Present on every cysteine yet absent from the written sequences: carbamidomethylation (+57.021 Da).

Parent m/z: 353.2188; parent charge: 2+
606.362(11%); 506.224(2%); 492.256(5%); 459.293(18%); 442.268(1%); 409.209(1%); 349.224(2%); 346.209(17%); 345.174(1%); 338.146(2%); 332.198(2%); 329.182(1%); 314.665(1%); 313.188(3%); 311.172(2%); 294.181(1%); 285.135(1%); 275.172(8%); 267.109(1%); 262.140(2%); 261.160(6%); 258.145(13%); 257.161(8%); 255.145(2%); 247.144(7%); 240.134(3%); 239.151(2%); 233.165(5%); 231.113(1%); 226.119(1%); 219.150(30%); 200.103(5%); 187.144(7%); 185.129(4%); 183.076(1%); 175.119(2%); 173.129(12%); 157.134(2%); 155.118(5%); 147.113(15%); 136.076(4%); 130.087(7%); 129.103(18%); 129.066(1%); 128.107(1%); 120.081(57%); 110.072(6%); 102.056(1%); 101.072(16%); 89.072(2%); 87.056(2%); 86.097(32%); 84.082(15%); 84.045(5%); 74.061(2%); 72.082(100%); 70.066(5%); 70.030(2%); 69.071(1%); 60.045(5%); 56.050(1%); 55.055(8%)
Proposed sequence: VFVAAAK
How sure: 0.85
Molecular formula: C34H56N8O8
Precursor mass error: +1.3 ppm
Matched intensity: 59%
Residues the ladder does not order: none
Interpreted peaks:
- V immonium, 72.082
- K-NH3 immonium, 84.082
- F immonium, 120.081
- y1-H2O, 129.103
- y1-NH3, 130.087
- y1, 147.113
- a2, 219.150
- b2, 247.144
- int(VAAA), 313.188
- b3, 346.209
- y5-NH3, 442.268
- y5, 459.293
- y6, 606.362

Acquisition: The digesting enzyme was trypsin. Fragmentation = HCD.